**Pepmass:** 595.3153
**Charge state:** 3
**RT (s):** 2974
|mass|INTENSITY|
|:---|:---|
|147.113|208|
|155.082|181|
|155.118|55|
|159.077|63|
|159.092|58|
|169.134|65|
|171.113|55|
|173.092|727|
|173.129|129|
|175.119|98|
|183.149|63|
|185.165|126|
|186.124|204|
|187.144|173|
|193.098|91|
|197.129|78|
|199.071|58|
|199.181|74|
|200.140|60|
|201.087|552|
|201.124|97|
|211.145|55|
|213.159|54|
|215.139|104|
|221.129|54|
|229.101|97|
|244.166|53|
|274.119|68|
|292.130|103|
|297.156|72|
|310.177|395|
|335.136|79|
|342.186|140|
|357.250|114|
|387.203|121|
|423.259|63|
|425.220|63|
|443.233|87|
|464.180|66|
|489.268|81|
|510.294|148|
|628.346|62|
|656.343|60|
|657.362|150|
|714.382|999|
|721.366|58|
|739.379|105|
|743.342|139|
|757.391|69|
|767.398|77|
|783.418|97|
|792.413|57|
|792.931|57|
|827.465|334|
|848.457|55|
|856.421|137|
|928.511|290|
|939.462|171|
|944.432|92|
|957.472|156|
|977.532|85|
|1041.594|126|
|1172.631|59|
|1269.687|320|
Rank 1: AEEGKPMLTIGFSIYK [0.99]
Modifications: none; Matched intensity: 71%; Order not fixed by the main ion series: A1-E2, E3-K5
Peak identities:
714.38 y(6)+
173.09 a(2)+
201.09 b(2)+
310.18 y(2)+
827.47 y(7)+
1269.69 y(11)+
928.51 y(8)+
147.11 y(1)+
186.12 int. GK
187.14 int. LT-CO
939.46 b(9)-H2O+
957.47 b(9)+
657.36 y(5)+
510.29 y(4)+
342.19 int. PML
743.34 b(7)+
856.42 b(8)+
173.13 int. SI-CO
1041.59 y(9)+
215.14 int. LT
292.13 int. GFS
229.10 int. PM
201.12 int. SI
783.42 y(14)-H2O++
443.23 int. PMLT
197.13 int. LT-H2O
274.12 int. GFS-H2O
423.26 y(3)+
1172.63 y(10)+
171.11 int. IG

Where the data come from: Sample details: organism: Dichocoenia stokesii; material: coral nubbin (tissue with skeleton). The peptides result from digestion with trypsin. Instrument = Orbitrap Fusion Lumos.